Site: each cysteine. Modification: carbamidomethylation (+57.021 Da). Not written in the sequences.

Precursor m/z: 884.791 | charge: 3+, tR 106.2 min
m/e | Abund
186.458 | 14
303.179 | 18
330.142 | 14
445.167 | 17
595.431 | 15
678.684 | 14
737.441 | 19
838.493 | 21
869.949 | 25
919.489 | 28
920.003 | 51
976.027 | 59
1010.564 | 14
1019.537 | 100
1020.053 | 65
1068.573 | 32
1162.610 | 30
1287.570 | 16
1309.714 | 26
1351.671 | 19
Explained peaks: 303.179 = y(2) | 330.142 = b(3) | 445.167 = b(4) | 737.441 = y(6) | 838.493 = y(7) | 919.489 = y(17)++ | 976.027 = y(18)++ | 1010.564 = y(19)-H2O++ | 1019.537 = y(19)++
Suggested sequence: NSQDGISLIQTAEGALTDTHAILQR - very likely, 90%
Calculated monoisotopic mass: 2651.3515 Da
Bonds covered: 8 of 24
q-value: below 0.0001
Measured neutral mass: 2651.351 Da

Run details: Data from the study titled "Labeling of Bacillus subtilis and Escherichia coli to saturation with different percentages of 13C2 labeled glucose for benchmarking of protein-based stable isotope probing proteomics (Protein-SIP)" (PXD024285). Organisms in this study: Escherichia coli and Bacillus subtilis subsp. subtilis 6051-HGW. Digested with trypsin. These are HCD spectra acquired on Q Exactive Plus.